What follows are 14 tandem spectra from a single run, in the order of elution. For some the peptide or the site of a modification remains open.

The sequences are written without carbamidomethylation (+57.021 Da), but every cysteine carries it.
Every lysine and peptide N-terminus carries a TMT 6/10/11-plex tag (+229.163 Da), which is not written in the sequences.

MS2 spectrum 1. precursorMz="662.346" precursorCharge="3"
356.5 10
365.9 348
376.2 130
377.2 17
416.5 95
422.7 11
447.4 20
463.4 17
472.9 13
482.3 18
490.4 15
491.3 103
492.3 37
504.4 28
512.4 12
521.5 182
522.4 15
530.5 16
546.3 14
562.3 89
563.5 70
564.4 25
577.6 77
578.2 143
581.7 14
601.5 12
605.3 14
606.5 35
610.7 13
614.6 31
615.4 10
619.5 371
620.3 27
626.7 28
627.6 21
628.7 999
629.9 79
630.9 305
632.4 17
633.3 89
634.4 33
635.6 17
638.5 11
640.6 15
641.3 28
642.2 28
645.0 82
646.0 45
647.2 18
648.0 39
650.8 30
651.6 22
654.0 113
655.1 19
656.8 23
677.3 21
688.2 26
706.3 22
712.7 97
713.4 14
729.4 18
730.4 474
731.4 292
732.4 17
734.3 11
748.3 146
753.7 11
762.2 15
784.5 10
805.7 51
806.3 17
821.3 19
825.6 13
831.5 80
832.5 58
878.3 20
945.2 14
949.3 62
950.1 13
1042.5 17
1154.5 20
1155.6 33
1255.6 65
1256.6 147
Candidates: {"HEEEATDITPAADK": "99%"}
Chemical formula: C79[13C]8H139N19[15N]2O31
Cleavages seen: 6 of 13
Peak annotations:
365.9: y5^2
376.2: y1
377.2: y1 13C
416.5: y6^2
491.3: y2
492.3: y2 13C
521.5: b7^2 or y8-H2O^2
562.3: y3
578.2: b8^2
619.5: b9-H2O^2
628.7: b9^2
633.3: y4
634.4: y4 13C
712.7: b11^2
730.4: y5
731.4: y5 13C
748.3: b12^2
831.5: y6
1255.6: b9

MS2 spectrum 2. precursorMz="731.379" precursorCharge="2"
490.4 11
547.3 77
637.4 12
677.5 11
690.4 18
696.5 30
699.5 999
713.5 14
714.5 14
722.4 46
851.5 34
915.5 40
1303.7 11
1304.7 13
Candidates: {"TTDMM[Oxidation]FGGK": "50%", "TTDM[Oxidation]MFGGK": "40%"}
Peak annotations under the best match:
490.4: y3
547.3: b3
722.4: prec-H2O^2
915.5: y6

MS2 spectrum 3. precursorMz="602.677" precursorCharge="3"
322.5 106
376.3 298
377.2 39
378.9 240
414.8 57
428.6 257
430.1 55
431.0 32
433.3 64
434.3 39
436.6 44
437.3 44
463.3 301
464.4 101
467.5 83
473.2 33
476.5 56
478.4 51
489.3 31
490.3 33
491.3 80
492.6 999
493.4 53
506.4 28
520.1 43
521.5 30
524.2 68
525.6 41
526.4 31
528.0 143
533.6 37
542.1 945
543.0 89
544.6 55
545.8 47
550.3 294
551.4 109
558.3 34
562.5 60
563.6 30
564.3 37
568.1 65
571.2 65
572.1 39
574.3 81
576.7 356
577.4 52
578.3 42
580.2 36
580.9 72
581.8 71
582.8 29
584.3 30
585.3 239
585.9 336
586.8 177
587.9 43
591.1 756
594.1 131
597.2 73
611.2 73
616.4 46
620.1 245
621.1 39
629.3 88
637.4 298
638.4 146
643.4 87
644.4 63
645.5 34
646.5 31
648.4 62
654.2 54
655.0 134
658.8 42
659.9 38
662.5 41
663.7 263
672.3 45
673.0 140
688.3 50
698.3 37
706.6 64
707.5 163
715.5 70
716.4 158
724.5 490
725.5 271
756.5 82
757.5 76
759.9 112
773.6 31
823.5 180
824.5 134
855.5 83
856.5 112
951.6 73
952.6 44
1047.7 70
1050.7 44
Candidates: {"EFHIVQVSSSSK": "99%"}
Chemical formula: C75[13C]8H134N18[15N]2O24
Cleavages seen: 10 of 11
Peak annotations:
322.5: b3^2
376.3: y1
377.2: y1 13C
378.9: b4^2
463.3: y2
464.4: y2 13C
492.6: b6^2
506.4: b2
542.1: b7^2
550.3: y3
551.4: y3 13C
585.3: b8^2
637.4: y4
638.4: y4 13C
643.4: b3
724.5: y5 or y11^2
756.5: b4
823.5: y6
855.5: b5
951.6: y7
952.6: y7 13C
1050.7: y8

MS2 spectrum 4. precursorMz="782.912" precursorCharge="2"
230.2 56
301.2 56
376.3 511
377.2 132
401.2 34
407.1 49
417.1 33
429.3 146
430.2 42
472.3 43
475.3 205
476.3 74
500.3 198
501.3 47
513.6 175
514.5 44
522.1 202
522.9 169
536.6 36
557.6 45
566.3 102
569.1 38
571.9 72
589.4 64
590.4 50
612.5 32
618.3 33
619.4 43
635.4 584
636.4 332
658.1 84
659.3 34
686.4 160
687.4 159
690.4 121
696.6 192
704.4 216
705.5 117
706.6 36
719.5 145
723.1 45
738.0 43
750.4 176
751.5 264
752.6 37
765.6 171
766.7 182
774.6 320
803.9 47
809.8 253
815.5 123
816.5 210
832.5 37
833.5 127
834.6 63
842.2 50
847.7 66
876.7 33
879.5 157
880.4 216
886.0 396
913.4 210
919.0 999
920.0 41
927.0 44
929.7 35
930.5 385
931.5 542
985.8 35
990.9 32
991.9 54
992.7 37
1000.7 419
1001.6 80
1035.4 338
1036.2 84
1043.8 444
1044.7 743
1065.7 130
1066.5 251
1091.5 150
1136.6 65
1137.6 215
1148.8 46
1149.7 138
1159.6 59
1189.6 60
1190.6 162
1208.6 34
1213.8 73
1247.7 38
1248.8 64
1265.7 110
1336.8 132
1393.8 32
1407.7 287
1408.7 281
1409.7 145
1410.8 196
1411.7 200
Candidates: {"AQAWEDCVK": "99%"}
Chemical formula: C63[13C]8H111N15[15N]2O20S
Cleavages seen: 8 of 8
Peak annotations:
301.2: b1
376.3: y1
377.2: y1 13C
401.2: a2
429.3: b2
430.2: b2 13C
472.3: a3
475.3: y2
476.3: y2 13C
500.3: b3
501.3: b3 13C
618.3: y3-NH3
635.4: y3
686.4: b4
750.4: y4
815.5: b5
879.5: y5
913.4: b6-NH3
930.5: b6
1065.7: y6
1136.6: y7
1189.6: b8
1247.7: y8-NH3

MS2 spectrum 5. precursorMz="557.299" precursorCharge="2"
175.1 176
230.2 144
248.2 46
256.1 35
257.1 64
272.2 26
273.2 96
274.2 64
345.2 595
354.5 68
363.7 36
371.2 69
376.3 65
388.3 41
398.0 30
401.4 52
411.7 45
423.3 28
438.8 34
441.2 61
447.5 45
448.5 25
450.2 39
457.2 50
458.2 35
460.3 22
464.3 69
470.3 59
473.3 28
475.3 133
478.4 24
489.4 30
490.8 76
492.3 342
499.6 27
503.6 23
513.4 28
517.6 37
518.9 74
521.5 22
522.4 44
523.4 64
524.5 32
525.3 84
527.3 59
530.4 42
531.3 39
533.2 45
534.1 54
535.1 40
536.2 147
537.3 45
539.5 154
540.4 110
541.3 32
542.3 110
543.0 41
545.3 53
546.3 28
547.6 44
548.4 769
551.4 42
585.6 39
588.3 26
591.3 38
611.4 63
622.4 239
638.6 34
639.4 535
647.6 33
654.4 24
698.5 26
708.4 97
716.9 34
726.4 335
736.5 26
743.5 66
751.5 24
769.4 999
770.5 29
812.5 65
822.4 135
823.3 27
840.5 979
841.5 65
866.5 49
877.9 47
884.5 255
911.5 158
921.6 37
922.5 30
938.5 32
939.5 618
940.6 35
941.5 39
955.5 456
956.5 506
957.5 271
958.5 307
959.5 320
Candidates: {"DFFSNVR": "99%"}
Chemical formula: C48[13C]4H77N12[15N]O14
Cleavages seen: 6 of 6
Peak annotations:
175.1: y1
274.2: y2
345.2: b1
371.2: y3-NH3
388.3: y3
464.3: a2
475.3: y4
492.3: b2
548.4: prec-H2O^2
611.4: a3
622.4: y5
639.4: b3
708.4: b4-H2O
726.4: b4
769.4: y6
770.5: y6 13C
822.4: b5-H2O
840.5: b5
841.5: b5 13C
911.5: a6
921.6: b6-H2O
939.5: b6
940.6: b6 13C

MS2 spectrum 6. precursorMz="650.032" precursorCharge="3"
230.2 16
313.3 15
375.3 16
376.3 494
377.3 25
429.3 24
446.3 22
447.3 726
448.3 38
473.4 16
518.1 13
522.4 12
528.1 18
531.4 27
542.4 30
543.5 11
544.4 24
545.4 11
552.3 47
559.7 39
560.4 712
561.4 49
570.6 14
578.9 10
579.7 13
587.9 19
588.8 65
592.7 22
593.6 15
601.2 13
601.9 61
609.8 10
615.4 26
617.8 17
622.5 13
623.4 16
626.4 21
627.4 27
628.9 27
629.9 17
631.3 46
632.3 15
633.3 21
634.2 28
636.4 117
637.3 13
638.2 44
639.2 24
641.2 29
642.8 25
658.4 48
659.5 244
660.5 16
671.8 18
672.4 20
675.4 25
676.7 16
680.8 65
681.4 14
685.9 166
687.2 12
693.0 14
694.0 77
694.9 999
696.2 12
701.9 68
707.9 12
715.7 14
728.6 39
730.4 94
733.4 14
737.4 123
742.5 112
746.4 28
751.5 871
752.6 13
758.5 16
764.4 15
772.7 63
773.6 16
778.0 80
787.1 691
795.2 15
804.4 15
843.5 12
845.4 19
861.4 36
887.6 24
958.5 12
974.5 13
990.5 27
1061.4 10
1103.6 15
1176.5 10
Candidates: {"VENSLDASPFVSPK": "30%", "VENSLDASPFSVPK": "15%"}
Peak annotations under the best match:
376.3: y1
377.3: y1 13C
531.4: y8^2
542.4: y3-H2O
543.5: y3-H2O 13C
544.4: a3
560.4: y3
561.4: y3 13C
588.8: y9^2
636.4: b10-H2O^2 or y10-H2O^2
659.5: y4 or b4
685.9: b11-H2O^2
694.9: b11^2
778.0: b13-H2O^2
787.1: b13^2
887.6: b6
990.5: y7

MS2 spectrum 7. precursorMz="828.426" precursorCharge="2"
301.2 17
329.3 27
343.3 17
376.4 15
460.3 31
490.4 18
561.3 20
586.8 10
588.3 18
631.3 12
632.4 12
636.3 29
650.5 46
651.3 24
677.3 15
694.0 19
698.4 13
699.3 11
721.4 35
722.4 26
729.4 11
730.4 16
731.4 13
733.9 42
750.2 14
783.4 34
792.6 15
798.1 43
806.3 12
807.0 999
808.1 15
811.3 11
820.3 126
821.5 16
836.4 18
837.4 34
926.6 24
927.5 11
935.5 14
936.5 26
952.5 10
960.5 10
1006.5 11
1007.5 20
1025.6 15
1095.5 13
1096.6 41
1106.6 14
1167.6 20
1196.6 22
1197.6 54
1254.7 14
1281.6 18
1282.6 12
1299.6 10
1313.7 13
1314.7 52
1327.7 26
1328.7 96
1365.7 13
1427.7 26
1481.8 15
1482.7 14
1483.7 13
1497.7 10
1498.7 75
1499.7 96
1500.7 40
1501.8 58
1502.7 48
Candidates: {"VMTCVWCNK": "90%"}
Chemical formula: C66[13C]8H120N16[15N]2O18S3
Cleavages seen: 4 of 8
Peak annotations:
329.3: b1
460.3: b2
650.5: y3
651.3: y3 13C
721.4: b4
820.3: prec-NH3^2
1196.6: y7
1327.7: y8

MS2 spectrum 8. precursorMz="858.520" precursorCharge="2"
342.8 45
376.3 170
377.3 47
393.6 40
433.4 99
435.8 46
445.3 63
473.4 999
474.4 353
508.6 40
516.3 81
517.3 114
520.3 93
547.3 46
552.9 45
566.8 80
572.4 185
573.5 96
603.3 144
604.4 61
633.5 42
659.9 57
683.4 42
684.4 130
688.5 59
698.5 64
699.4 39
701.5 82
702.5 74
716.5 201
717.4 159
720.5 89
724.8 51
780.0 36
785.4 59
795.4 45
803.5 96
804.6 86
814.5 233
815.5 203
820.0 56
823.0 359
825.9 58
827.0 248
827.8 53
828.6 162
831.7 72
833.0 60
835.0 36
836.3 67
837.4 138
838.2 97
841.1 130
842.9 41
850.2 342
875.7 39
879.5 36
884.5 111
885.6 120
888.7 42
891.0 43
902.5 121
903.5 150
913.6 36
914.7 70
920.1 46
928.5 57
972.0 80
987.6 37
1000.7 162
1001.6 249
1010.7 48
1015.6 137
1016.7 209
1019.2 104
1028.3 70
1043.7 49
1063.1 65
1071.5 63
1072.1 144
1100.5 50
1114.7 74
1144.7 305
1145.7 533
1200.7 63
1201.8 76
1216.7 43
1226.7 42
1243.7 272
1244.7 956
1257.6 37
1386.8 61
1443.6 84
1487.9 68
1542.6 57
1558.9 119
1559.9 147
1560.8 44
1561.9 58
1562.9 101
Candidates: {"TNASISVLEVPK": "99%"}
Chemical formula: C71[13C]8H136N16[15N]2O23
Cleavages seen: 10 of 11
Peak annotations:
376.3: y1
377.3: y1 13C
445.3: b2
473.4: y2
474.4: y2 13C
516.3: b3
572.4: y3
603.3: b4
604.4: b4 13C
683.4: y4-H2O
684.4: y4-NH3 or y11-H2O^2
688.5: a5
698.5: b5-H2O
701.5: y4
716.5: b5
785.4: b6-H2O
803.5: b6
814.5: y5
884.5: b7-H2O
885.6: b7-NH3
902.5: b7
913.6: y6
987.6: a8
1000.7: y7
1015.6: b8
1144.7: b9
1200.7: y9
1226.7: b10-NH3
1243.7: b10

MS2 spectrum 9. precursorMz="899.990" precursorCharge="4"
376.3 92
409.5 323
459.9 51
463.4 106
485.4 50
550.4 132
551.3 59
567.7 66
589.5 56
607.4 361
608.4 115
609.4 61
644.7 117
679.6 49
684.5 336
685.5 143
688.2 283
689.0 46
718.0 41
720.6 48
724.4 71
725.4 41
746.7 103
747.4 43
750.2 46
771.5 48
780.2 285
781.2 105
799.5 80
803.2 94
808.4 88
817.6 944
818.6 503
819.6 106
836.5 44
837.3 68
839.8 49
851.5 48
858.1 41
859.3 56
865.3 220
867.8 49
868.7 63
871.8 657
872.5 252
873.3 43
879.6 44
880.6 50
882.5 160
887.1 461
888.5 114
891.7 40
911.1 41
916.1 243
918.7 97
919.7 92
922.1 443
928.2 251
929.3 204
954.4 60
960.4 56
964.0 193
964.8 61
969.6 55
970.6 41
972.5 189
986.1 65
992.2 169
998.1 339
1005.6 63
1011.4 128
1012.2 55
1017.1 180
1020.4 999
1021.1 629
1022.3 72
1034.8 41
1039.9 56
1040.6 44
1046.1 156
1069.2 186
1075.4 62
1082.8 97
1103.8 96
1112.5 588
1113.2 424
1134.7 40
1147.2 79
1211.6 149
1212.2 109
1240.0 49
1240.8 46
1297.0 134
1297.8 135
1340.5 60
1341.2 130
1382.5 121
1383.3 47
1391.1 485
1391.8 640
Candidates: {"ASAGPAPGPVVTAEGLHPSLPSPTGNSTPLGSSK": "99%"}
Chemical formula: C152[13C]8H260N40[15N]2O51
Cleavages seen: 17 of 33
Peak annotations:
376.3: y1
409.5: y6^2
463.4: y2
550.4: y3
551.3: y3 13C
607.4: y4
608.4: y4 13C
684.5: b6
685.5: b6 13C
688.2: y12^2
720.6: y5
780.2: y14^2
799.5: y6-H2O
803.2: b16^2
817.6: y6
818.6: y6 13C
871.8: b17^2
888.5: y25^3
918.7: y7
964.0: b19^2
1005.6: y8
1011.4: b20-H2O^2
1020.4: b20^2
1034.8: b10
1112.5: b22^2
1211.6: b24^2
1297.0: b26^2
1391.1: b28^2

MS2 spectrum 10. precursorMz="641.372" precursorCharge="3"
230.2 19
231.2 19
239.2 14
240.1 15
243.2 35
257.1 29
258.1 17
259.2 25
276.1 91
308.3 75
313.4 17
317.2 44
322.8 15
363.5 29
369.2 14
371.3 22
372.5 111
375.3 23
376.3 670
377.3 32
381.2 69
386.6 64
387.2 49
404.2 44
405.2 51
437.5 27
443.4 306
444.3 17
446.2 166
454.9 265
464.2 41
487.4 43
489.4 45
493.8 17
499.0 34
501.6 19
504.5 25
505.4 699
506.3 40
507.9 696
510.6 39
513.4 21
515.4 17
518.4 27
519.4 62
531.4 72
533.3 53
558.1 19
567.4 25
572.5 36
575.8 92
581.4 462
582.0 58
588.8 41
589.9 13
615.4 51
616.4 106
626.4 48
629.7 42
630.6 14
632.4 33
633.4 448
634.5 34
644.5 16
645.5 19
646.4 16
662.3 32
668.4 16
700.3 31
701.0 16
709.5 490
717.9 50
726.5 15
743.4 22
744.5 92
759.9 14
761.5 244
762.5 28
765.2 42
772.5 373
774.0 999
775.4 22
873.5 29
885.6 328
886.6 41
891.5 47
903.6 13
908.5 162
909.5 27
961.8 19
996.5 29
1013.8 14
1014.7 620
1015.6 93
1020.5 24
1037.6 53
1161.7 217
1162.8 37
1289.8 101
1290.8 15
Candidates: {"LTSIQIEFQQEK": "99%"}
Chemical formula: C81[13C]8H146N18[15N]2O26
Cleavages seen: 8 of 11
Peak annotations:
372.5: y4-H2O^2
376.3: y1
377.3: y1 13C
443.4: b6^2
454.9: y5^2
487.4: y2-H2O
505.4: y2
506.3: y2 13C
507.9: b7^2
513.4: b3-H2O
519.4: y6^2
531.4: b3
575.8: y7^2
581.4: b8^2
615.4: y3-H2O
616.4: y3-NH3
626.4: b4-H2O
633.4: y3
634.5: y3 13C
709.5: b10^2
743.4: y4-H2O
744.5: y4-NH3 or a5
761.5: y4
762.5: y4 13C
772.5: b5
774.0: b11^2
885.6: b6
886.6: b6 13C
891.5: y5-NH3
908.5: y5
909.5: y5 13C
1014.7: b7
1015.6: b7 13C
1037.6: y6
1161.7: b8
1162.8: b8 13C
1289.8: b9
1290.8: b9 13C

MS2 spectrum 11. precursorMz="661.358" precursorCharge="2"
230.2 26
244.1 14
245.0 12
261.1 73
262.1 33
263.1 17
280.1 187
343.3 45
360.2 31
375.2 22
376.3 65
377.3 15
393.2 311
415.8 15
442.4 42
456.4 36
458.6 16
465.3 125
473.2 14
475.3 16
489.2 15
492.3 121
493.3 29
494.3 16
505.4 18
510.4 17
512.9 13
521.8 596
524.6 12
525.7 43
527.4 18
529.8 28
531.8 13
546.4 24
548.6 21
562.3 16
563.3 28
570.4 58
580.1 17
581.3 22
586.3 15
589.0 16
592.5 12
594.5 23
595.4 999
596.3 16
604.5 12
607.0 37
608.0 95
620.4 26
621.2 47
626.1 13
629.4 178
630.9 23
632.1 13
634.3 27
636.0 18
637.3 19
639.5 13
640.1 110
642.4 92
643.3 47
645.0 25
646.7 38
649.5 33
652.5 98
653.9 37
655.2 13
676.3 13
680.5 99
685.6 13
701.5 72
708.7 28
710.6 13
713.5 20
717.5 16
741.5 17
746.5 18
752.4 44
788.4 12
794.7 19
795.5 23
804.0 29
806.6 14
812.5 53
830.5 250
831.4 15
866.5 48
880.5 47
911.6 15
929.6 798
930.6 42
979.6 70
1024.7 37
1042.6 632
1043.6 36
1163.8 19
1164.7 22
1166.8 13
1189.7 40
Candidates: {"LVQMEVLM[Oxidation]N": "99%"}
Chemical formula: C54[13C]4H101N12[15N]O17S2
Cleavages seen: 8 of 8
Peak annotations:
280.1: y2
343.3: b1
375.2: y3-H2O
376.3: y3-NH3
377.3: y3-NH3 13C
393.2: y3
442.4: b2
492.3: y4
493.3: y4 13C
570.4: b3
652.5: prec-H2O^2
701.5: b4
752.4: y6
812.5: b5-H2O
830.5: b5
831.4: b5 13C
880.5: y7
929.6: b6
930.6: b6 13C
979.6: y8
1024.7: b7-H2O
1042.6: b7
1043.6: b7 13C
1189.7: b8

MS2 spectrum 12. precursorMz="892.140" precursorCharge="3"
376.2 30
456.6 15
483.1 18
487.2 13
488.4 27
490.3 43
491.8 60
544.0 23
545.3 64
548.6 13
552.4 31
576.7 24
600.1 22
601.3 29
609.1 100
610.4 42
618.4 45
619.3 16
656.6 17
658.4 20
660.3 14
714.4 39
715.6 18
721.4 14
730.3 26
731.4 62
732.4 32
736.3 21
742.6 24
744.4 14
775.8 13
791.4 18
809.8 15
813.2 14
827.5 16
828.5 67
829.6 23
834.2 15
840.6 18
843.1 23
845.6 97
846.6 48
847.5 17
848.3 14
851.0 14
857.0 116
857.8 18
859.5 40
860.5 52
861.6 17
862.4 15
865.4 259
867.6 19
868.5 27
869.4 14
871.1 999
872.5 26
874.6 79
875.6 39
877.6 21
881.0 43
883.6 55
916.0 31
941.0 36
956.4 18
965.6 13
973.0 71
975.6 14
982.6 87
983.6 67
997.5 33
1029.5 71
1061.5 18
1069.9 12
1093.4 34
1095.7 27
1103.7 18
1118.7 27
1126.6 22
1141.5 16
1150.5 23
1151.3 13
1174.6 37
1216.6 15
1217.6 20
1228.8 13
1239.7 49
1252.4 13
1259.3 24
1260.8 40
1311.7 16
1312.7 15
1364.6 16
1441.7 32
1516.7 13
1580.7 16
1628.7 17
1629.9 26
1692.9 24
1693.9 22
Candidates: {"EQNLNM[Oxidation]QLFSEIHNLQNK": "99%"}
Chemical formula: C110[13C]8H190N30[15N]2O36S
Cleavages seen: 8 of 17
Peak annotations:
376.2: y1
490.3: y2
491.8: y6^2
609.1: b8^2
618.4: y3
619.3: y3 13C
731.4: y4
732.4: y4 13C
845.6: y5
846.6: y5 13C
982.6: y6
983.6: y6 13C
1095.7: y7
1692.9: b12
1693.9: b12 13C

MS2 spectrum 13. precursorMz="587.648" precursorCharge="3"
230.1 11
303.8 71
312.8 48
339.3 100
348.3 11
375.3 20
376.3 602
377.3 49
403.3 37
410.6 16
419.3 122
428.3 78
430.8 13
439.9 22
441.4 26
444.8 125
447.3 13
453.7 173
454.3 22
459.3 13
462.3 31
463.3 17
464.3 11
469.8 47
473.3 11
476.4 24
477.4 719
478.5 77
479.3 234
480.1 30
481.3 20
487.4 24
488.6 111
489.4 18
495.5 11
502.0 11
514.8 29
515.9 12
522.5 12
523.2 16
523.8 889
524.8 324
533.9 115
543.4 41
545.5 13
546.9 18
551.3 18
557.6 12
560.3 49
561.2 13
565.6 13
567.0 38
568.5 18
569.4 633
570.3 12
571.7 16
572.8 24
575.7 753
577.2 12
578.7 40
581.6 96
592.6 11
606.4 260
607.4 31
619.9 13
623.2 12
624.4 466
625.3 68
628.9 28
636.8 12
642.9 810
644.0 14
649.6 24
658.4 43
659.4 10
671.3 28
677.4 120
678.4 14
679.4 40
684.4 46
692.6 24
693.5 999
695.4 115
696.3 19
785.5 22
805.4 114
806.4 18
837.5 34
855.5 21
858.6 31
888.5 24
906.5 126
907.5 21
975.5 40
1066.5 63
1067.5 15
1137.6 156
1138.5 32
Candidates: {"ELADFTCAFTK": "99%"}
Chemical formula: C74[13C]8H127N15[15N]2O23S
Cleavages seen: 8 of 10
Peak annotations:
312.8: y3^2
376.3: y1
377.3: y1 13C
403.3: b5^2
419.3: y5-H2O^2
428.3: y5^2
444.8: b6-H2O^2
453.7: b6^2
454.3: b2-H2O
477.4: y2
478.5: y2 13C
533.9: b7^2
543.4: b3
560.3: b8-H2O^2
569.4: b8^2
581.6: prec-H2O^3
606.4: y3-H2O
624.4: y3
625.3: y3 13C
642.9: b9^2
658.4: b4
659.4: b4 13C
677.4: y4-H2O
678.4: y4-H2O 13C
684.4: b10-H2O^2
693.5: b10^2
695.4: y4
696.3: y4 13C
805.4: b5
806.4: b5 13C
837.5: y5-H2O
855.5: y5
888.5: b6-H2O
906.5: b6
907.5: b6 13C
1066.5: b7
1067.5: b7 13C
1137.6: b8
1138.5: b8 13C

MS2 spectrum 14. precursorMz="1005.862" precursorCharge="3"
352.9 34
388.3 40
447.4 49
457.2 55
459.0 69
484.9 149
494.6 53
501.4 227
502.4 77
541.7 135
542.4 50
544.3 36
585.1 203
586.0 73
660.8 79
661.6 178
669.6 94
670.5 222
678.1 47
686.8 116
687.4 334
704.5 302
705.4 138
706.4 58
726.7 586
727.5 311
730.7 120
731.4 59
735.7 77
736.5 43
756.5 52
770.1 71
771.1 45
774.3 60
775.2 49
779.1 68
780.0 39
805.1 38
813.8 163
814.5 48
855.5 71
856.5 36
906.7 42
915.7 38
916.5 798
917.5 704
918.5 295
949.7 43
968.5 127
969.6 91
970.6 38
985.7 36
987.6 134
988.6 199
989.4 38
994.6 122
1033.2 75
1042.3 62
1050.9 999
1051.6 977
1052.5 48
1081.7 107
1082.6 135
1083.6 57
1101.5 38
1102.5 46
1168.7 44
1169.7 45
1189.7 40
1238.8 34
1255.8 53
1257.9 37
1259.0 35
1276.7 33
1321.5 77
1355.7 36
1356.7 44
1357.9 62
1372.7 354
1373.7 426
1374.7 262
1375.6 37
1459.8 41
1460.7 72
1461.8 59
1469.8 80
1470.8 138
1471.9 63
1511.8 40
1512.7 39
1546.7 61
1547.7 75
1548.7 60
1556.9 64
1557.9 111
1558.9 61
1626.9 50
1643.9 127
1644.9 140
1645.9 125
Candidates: {"SAIPEQIISSTLSSPSSNAPDPCAK": "99%"}
Chemical formula: C123[13C]8H217N31[15N]2O45S
Cleavages seen: 14 of 24
Peak annotations:
388.3: b2
447.4: y2
484.9: b7^2
501.4: b3
502.4: b3 13C
541.7: b8^2
585.1: b9^2
686.8: y11^2
704.5: y4
705.4: y4 13C
726.7: b12-H2O^2
730.7: y12^2
779.1: b13^2
855.5: b6
856.5: b6 13C
916.5: y6
987.6: y7
1050.9: b19^2
1081.7: b8
1168.7: b9
1238.8: b10-NH3
1255.8: b10
1355.7: y11-NH3
1372.7: y11
1459.8: y12
1469.8: b12
1546.7: y13
1556.9: b13
1626.9: b14-NH3
1643.9: b14
1644.9: b14 13C

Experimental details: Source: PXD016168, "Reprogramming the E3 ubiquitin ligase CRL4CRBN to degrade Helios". Sample: Homo sapiens. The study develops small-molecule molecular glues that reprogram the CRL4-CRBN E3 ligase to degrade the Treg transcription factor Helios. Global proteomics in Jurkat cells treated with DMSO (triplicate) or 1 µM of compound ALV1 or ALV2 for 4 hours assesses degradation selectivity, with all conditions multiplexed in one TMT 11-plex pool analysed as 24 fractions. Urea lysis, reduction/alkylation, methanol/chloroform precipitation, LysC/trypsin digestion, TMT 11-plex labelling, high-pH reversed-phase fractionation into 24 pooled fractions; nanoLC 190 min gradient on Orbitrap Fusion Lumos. Recorded for this sample: run type: fraction series; strain: Jurkat; material: cells; health: T-cell acute lymphoblastic leukemia cell line; time: 4 hours; tmt channels: vehicle (DMSO) x3, ALV1 1 µM, ALV2 1 µM; fraction: 9. Peptides were generated by digestion with trypsin. These are CID spectra acquired on Orbitrap Fusion Lumos. Fragment masses are of low resolution, good to about 0.5 m/z.